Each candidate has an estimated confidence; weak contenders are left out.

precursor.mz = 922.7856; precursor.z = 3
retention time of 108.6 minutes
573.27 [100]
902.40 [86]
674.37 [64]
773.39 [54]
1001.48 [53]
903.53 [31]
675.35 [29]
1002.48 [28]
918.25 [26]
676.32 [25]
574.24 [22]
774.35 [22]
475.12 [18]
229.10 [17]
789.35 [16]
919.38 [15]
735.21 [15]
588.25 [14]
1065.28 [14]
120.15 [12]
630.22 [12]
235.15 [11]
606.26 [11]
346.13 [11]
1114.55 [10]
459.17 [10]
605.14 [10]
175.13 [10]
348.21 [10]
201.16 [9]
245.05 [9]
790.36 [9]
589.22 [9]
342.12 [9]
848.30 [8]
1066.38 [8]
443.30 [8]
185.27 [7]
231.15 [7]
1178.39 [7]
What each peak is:
immonium F: 120.15
y1: 175.13
b2: 235.15
b3: 348.21
b4-H2O or y4-NH3: 459.17
y5: 573.27
y5+i: 574.24
b5-NH3: 588.25
b5: 605.14
y6: 674.37
y6+i: 675.35
y7: 773.39
y7+i: 774.35
b7: 789.35
b7+i: 790.36
y8: 902.40
y8+i: 903.53
b8: 918.25
b8+i: 919.38
y9: 1001.48
y9+i: 1002.48
y10: 1114.55
b10: 1178.39
Putative peptide: M[+15.9949]SLEQALEFIDDDELVEVTPTSIR
Estimated confidence: very high
Modified residues: oxidation on M1; Calculated mass: 2765.3317 Da; Precursor mass error: +1.2 ppm; Matched intensity: 77%; Bonds covered: 13 of 23; Observed mass: 2765.335 Da; Residues whose order the peaks leave open: M1-S2, E4-Q5, A6-L7, F9-I10, D11-E14, P20-I23

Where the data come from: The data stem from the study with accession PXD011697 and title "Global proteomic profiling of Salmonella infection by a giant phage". Organism: Salmonella phage SPN3US. Sample details: material: cells; medium: M9CA medium with glucose. Cleaved with trypsin. The instrument used was Orbitrap Fusion Lumos. Fragment masses are of low resolution, good to about 0.5 m/z.